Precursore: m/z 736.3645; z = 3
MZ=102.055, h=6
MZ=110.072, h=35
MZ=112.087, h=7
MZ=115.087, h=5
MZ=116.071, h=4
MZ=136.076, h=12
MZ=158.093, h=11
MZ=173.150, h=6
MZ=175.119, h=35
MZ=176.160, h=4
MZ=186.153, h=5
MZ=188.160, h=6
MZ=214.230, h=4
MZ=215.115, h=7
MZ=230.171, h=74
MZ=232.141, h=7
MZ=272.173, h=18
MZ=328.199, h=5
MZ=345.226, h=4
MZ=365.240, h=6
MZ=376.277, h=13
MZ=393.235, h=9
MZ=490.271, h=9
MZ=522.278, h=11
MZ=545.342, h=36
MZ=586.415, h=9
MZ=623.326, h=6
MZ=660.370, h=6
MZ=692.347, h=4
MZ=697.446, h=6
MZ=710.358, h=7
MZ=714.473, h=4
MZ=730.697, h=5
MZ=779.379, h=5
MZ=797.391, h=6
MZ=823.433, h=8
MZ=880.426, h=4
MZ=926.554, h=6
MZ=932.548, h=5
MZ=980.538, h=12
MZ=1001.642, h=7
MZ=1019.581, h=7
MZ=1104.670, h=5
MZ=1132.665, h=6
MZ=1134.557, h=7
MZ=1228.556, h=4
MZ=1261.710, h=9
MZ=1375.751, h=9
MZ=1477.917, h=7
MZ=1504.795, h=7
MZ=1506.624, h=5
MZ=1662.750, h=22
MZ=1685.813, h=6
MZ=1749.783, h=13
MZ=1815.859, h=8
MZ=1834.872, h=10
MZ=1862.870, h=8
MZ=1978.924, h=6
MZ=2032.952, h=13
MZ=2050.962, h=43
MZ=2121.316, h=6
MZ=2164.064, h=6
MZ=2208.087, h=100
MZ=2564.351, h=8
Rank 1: [TMT6plex]-YETSSTSAGDRYDSLLGR
Probability: 99%
Runners-up: nothing close
Calculated monoisotopic mass: 2206.0705 Da | Bond coverage: 13 of 17 | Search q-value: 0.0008 | Source protein: Protein phosphatase 1 regulatory subunit 12A (PPP1R12A, O14974) | Residues: 890-907 | Organism: Homo sapiens | Observed mass: 2206.072 Da | Residues whose order the peaks leave open: T6-D10
Fragment annotation: 102.055 [Imm-E]; 112.087 [Imm-R-NH3]; 136.076 [Imm-Y]; 158.093 [y1-NH3]; 175.119 [y1]; 215.115 [y2-NH3]; 230.171 [tag ion]; 232.141 [y2]; 328.199 [y3-NH3]; 345.226 [y3]; 365.240 [a1]; 393.235 [b1]; 490.271 [y8^2]; 522.278 [b2]; 545.342 [y5]; 623.326 [b3]; 660.370 [y6]; 692.347 [b4-H2O]; 710.358 [b4]; 730.697 [prec-NH3^3]; 779.379 [b5-H2O]; 797.391 [b5]; 823.433 [y7]; 880.426 [b6-H2O]; 1134.557 [y10-NH3]; 1228.556 [b10]; 1662.750 [b13]; 1685.813 [y16]; 1749.783 [b14]; 1834.872 [a15]; 1862.870 [b15]

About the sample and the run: organism=Homo sapiens. Experimental condition: strain: iPSC line with NKX2-1 GFP and SFTPC tdTomato reporters; material: iPSC-derived alveolar epithelial type 2 cells; genotype: doxycycline-inducible KRAS G12D in AAVS1; extract: whole proteome; tmt mix: doxycycline vs vehicle. Protein cleavage by trypsin. Recorded on Q Exactive HF-X. The software merged each recognised isotope cluster into one peak at charge 1.